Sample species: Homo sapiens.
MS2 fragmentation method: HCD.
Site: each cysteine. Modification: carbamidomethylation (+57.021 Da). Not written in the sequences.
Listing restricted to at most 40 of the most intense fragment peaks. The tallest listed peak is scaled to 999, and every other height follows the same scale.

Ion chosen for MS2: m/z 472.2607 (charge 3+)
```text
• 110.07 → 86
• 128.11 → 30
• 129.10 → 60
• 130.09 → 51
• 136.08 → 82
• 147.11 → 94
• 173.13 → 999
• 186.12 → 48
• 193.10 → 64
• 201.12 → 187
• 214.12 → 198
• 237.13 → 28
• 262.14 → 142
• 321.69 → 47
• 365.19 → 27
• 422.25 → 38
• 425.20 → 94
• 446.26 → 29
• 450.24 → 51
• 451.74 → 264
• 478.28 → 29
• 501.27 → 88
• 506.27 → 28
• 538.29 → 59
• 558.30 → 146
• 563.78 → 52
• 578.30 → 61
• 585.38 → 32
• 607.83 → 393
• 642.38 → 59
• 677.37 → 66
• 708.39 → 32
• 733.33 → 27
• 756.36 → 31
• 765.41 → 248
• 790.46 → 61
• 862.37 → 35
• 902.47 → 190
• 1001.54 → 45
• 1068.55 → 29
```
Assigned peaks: 147.11 -> y1+, 262.14 -> y2+, 425.20 -> y3+, 538.29 -> y4+, 708.39 -> y6+, 765.41 -> y7+, 902.47 -> y8+, 451.74 -> y8++, 1001.54 -> y9+, 501.27 -> y9++, 558.30 -> y10++, 607.83 -> y11++, 201.12 -> b2+, 129.10 -> y1-H2O+, 130.09 -> y1-NH3+, 173.13 -> a2+, 186.12 -> int. VN-CO, 214.12 -> int. VN, 237.13 -> int. VH, 365.19 -> int. VHGA, 450.24 -> int. VNVH, 110.07 -> imm(H), 136.08 -> imm(Y)
Best candidate: SLVNVHGAVLYDK (secure, 99%)
PTMs: none
Elemental formula: C64H103N17O19
Mass error: -0.9 ppm
Explained intensity: 83%
Protein match: Interferon-stimulated gene 20 kDa protein (ISG20, Q96AZ6)
Residues: 29-41
Taxon: Homo sapiens
Residues whose order the peaks leave open: S1-L2, A8-V9